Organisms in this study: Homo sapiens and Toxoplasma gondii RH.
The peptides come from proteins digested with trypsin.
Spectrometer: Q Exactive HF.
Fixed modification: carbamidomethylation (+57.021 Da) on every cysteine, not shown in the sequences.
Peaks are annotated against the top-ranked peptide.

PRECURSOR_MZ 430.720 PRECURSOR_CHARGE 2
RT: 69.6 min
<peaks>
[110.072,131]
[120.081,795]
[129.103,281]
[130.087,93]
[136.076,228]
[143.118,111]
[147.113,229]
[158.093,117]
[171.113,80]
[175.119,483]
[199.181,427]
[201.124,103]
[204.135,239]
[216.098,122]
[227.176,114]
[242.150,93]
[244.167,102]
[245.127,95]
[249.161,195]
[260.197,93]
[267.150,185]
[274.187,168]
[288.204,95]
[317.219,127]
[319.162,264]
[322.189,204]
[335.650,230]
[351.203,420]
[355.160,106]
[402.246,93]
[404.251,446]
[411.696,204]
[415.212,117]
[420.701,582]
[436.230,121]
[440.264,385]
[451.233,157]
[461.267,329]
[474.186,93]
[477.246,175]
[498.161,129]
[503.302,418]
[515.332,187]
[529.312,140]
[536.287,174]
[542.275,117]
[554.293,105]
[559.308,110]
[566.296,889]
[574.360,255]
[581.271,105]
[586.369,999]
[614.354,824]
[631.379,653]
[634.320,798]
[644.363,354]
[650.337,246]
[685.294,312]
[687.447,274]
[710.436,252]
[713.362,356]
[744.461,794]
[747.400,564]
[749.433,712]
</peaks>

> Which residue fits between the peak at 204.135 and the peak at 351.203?
The peaks are 147.068 apart, matching phenylalanine (F) with residue mass 147.068.

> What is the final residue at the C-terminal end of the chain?
The residue is lysine (K).

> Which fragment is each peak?
y1 at 147.113; y2 at 204.135; y3 at 351.203; y5 at 566.296; y6 at 713.362; y1-H2O at 129.103; y1-NH3 at 130.087; a2 at 267.150; imm. F at 120.081

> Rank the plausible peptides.
FFSQFGK
Est. probability: 0.95

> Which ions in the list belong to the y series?
y1, y2, y3, y5 and y6.

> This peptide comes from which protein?
RNA binding protein, putative (BN1205_030410, B9PZS7, Toxoplasma gondii), residues 154 to 160.